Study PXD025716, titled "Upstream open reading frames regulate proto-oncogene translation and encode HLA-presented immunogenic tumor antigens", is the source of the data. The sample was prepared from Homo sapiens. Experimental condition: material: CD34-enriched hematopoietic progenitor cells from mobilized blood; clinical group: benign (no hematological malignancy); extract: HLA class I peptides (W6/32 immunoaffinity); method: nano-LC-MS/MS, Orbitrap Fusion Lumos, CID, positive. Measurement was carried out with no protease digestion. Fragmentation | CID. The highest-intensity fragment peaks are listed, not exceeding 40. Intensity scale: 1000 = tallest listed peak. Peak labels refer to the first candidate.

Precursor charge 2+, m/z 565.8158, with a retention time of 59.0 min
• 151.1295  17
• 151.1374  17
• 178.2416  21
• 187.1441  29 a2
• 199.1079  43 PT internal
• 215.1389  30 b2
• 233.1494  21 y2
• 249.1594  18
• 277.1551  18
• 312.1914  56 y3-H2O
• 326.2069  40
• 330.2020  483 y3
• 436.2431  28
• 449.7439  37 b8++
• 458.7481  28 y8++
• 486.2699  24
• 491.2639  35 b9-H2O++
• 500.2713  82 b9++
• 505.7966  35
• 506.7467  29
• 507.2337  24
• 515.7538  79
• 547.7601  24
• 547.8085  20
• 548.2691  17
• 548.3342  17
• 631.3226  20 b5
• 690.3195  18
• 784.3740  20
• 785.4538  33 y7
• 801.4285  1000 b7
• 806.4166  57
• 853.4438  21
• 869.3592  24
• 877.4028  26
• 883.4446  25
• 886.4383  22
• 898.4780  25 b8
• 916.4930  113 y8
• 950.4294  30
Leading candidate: TLMERGLPTL (high)
Elemental formula: C49H87N13O15S | Calculated monoisotopic mass: 1129.6165 Da | Matched intensity: 75% | Bonds covered: 6 of 9 | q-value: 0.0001 | Protein match: T-complex protein 11-like protein 2 (TCP11L2, Q8N4U5) | Position in protein: 403-412 | Protein's organism: Homo sapiens | Observed mass: 1129.617 Da | Order not fixed by the main ion series: T1-L2, E4-R5, G6-L7